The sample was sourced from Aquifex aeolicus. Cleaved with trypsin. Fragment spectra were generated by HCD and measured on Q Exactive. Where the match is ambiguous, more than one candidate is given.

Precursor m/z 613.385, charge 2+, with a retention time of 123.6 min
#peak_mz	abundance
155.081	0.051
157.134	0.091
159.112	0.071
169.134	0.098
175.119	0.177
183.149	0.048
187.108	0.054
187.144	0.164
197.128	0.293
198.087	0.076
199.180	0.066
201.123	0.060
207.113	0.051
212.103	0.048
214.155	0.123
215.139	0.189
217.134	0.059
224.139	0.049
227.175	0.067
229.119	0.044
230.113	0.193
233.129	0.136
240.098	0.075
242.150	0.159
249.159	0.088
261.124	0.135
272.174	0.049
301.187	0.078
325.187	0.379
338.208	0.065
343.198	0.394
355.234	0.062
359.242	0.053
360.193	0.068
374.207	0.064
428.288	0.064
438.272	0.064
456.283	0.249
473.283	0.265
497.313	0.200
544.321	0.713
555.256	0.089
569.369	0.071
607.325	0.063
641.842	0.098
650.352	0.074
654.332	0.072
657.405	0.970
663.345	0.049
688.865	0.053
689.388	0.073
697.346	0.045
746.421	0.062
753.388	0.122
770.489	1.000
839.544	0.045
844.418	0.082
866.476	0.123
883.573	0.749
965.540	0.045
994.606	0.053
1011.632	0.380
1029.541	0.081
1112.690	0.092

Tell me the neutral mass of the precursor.
Computed: 1224.755 Da. Method: (m/z − 1.00728) × 2.

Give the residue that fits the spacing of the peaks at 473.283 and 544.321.
For a gap of 71.038, the match is alanine (A), with residue mass 71.037.

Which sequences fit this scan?
ITQLLLANALR, probability 0.99

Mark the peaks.
y1+: 175.119
a2+: 187.144
b2-H2O+: 197.128
LL-CO internal: 199.180
TQ-H2O internal: 212.103
QL-CO internal: 214.155
b2+: 215.139
LL internal: 227.175
TQ internal: 230.113
QL internal: 242.150
b3-H2O+: 325.187
b3+: 343.198
QLL internal: 355.234
y3+: 359.242
a4+: 428.288
b4-H2O+: 438.272
b4+: 456.283
y4+: 473.283
y5+: 544.321
b5+: 569.369
y6+: 657.405
y7+: 770.489
y8+: 883.573
y9-NH3+: 994.606
y9+: 1011.632
y10+: 1112.690